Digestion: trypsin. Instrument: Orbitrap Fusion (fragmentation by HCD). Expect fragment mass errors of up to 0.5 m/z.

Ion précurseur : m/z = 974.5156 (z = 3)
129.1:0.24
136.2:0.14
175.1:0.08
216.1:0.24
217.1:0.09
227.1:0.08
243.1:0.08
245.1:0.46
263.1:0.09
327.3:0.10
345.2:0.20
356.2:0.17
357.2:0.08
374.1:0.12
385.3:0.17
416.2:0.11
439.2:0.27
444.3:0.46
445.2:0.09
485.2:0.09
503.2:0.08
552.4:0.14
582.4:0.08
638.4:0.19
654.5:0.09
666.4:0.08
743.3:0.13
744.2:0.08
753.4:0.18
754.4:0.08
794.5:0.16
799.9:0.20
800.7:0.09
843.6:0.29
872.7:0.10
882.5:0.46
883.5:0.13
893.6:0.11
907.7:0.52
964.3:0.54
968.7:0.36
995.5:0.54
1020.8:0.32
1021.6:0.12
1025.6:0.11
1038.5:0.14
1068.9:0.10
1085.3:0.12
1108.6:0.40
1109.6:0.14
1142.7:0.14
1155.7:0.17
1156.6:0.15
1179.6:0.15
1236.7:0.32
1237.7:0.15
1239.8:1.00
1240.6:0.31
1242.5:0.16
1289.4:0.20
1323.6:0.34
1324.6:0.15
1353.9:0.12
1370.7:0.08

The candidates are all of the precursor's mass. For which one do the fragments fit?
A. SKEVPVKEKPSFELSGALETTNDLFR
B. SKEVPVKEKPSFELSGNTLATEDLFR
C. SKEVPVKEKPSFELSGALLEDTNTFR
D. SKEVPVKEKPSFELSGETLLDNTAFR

Final answer: C, SKEVPVKEKPSFELSGALLEDTNTFR.

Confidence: very high
Labelled peaks:
175.1 → y1
216.1 → b2
327.3 → b3-H2O
345.2 → b3
416.2 → a4
444.3 → b4
445.2 → b4 iso1
638.4 → y5
743.3 → b13++
753.4 → y6
754.4 → y6 iso1
794.5 → y21+++
799.9 → b14++
843.6 → b15++
882.5 → y7
883.5 → y7 iso1
907.7 → b17++
964.3 → b18++
968.7 → p-H2O+++
995.5 → y8
1020.8 → b19++
1025.6 → b9
1085.3 → b20++
1108.6 → y9
1109.6 → y9 iso1
1142.7 → b21++
1179.6 → y10
1236.7 → y11
1237.7 → y11 iso1
1239.8 → y22++
1289.4 → y23++
1323.6 → y12
1324.6 → y12 iso1
1353.9 → y24++